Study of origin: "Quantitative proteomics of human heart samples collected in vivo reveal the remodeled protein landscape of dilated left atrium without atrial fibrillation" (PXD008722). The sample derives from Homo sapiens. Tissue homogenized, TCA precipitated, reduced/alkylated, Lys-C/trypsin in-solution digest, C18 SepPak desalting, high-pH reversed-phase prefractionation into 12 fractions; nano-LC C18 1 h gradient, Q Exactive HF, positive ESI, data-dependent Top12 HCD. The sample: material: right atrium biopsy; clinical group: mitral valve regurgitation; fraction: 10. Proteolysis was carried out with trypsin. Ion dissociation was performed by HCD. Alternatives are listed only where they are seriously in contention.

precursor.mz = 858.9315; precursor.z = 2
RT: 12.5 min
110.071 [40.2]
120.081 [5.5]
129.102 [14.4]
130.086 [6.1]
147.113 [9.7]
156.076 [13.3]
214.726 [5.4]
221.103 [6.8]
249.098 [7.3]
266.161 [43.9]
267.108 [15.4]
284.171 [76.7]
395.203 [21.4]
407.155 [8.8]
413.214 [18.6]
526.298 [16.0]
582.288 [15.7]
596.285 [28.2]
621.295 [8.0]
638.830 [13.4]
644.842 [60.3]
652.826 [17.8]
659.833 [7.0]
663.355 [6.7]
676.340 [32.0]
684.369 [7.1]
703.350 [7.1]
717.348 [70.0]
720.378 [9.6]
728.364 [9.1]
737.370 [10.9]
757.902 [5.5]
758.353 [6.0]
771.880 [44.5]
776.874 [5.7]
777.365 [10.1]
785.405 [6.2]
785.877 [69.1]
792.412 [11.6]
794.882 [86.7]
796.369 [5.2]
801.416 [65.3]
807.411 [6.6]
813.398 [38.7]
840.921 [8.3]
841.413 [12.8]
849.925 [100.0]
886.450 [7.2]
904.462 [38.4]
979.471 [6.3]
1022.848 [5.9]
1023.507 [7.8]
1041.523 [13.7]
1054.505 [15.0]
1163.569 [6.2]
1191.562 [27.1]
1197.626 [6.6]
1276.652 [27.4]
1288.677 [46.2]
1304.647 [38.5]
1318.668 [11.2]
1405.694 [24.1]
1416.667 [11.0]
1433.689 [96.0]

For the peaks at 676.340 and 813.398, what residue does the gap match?
The gap equals 137.058 and corresponds to histidine (H), which has a residue mass of 137.059.

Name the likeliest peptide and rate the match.
DSFGIRHPSGHLEHK
Chance of being right: 0.99

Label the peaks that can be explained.
imm H	110.071
imm F	120.081
y1-H2O	129.102
y1-NH3	130.086
y1	147.113
int EH-H2O	249.098
y2-H2O	266.161
int EH	267.108
y2	284.171
y3-H2O	395.203
b4	407.155
y3	413.214
y4	526.298
b11++	596.285
int PSGHLE	621.295
b12++	652.826
y5	663.355
b6	676.340
y12++	684.369
y6-NH3	703.350
b13++	717.348
y6	720.378
y13++	757.902
b14-H2O++	776.874
b14-NH3++	777.365
a7	785.405
b14++	785.877
y14-H2O++	792.412
b7-NH3	796.369
y14++	801.416
y7	807.411
b7	813.398
parent-H2O++	849.925
y8-H2O	886.450
y8	904.462
b9-H2O	979.471
y9-H2O	1023.507
y9	1041.523
b10	1054.505
a11	1163.569
b11	1191.562
y10	1197.626
a12	1276.652
b12	1304.647
a13	1405.694
b13-NH3	1416.667
b13	1433.689

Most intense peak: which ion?
You are looking at parent-H2O++ at m/z 849.925, which corresponds to the whole peptide after loss of water.

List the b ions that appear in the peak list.
b4, b6, b7, b10, b11, b12, b13 and b14.